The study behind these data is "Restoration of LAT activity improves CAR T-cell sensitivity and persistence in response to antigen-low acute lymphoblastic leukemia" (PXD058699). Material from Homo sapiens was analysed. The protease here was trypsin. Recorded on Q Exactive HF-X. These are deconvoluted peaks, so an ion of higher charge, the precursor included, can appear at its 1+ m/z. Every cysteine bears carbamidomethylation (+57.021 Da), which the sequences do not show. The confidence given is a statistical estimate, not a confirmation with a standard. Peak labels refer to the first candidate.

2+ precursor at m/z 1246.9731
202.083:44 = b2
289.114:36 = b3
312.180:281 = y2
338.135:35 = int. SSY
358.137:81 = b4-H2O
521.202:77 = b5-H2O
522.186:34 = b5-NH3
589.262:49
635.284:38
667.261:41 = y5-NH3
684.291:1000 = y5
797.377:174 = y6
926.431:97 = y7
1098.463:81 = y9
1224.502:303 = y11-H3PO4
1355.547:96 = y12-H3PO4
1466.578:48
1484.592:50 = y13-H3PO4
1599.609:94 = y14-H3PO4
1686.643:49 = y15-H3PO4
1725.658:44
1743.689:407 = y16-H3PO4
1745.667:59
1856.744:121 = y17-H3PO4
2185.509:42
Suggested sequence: SNSSYLGSDEMGS(ph)GDELPCDMR(+6) (confidence 0.99)
Calculated mass: 2491.9275 Da | Mass error: +1.7 ppm | Intensity explained: 92% | Bonds covered: 7 of 21 | Residues whose order the peaks leave open: S1-N2, S4-S13, G14-D15, P18-D20, M21-R22